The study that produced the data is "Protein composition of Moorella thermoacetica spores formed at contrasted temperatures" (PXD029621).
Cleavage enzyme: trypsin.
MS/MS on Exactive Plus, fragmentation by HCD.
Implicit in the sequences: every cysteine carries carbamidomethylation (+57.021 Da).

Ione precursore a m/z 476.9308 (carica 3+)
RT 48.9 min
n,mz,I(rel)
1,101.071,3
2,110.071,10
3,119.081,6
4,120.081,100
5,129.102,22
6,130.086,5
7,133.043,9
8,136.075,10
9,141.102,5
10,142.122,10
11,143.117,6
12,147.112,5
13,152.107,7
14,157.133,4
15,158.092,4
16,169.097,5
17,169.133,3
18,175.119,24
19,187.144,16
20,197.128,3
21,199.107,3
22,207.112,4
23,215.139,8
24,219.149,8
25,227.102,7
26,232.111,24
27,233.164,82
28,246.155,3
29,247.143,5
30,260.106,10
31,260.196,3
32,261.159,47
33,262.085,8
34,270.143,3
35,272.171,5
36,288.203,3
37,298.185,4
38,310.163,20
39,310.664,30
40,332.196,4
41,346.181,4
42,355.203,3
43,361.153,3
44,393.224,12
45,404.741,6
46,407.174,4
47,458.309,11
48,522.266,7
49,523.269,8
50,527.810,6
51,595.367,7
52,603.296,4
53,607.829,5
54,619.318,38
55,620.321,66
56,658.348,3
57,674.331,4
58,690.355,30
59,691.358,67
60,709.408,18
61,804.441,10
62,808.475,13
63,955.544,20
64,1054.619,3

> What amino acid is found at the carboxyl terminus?
R (arginine).

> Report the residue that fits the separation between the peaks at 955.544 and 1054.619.
The gap equals 99.075 and corresponds to valine (V), which has a residue mass of 99.068.

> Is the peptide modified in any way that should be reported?
No.

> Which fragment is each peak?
[(175.119, "y_1"), (288.203, "y_2"), (458.309, "y_4"), (595.367, "y_5"), (298.185, "y_5^2"), (709.408, "y_6"), (808.475, "y_7"), (404.741, "y_7^2"), (955.544, "y_8"), (1054.619, "y_9"), (527.810, "y_9^2"), (607.829, "y_10^2"), (658.348, "y_11^2"), (215.139, "b_2"), (158.092, "y_1-NH3"), (197.128, "b_2-H2O"), (603.296, "b_5-H2O"), (619.318, "b_11-NH3^2"), (187.144, "a_2"), (361.153, "internal TCV"), (407.174, "internal CVF"), (110.071, "immonium H"), (120.081, "immonium F"), (133.043, "immonium C(cam)")]

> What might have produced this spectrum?
* LTCVFVNHGLLR (99%)

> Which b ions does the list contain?
b2.

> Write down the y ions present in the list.
y1, y2, y4, y5, y6, y7, y8, y9, y10 and y11.

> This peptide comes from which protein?
GMP synthase [glutamine-hydrolyzing] (guaA, Q2RGP2), residues 249 to 260; number of other genes with the same peptide: 2.